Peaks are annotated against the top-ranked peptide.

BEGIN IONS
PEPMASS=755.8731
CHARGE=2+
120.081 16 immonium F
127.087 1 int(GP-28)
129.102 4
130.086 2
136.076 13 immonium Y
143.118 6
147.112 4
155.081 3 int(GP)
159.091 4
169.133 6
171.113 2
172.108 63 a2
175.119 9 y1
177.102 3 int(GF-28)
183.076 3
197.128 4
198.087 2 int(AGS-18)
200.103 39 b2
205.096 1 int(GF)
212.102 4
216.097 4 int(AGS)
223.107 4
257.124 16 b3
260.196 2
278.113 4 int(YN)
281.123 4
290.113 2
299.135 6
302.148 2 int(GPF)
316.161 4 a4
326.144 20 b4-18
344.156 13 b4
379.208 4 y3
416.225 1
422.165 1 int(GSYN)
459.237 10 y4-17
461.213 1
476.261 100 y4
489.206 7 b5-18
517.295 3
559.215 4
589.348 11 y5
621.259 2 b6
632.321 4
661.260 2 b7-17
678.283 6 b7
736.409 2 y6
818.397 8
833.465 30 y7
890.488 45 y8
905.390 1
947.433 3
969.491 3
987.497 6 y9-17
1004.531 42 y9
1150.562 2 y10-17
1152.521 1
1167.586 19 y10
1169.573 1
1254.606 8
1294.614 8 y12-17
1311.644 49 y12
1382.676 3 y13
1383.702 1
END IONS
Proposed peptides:
#1 (cam)-AAGSYNGPFLPGFR (75%)
Precursor neutral mass: 1509.732 Da

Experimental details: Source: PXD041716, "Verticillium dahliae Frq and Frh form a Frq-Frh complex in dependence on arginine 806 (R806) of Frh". The analysed material came from Verticillium dahliae JR2. Conditions of this sample: strain: JR2; material: mycelium; medium: simulated xylem medium; time: 2 days; extract: GFP pull-down eluate. Enzyme: trypsin. Acquired on Q Exactive HF. The peak lists were processed by MaxQuant, which moves fragments of known charge to their 1+ m/z.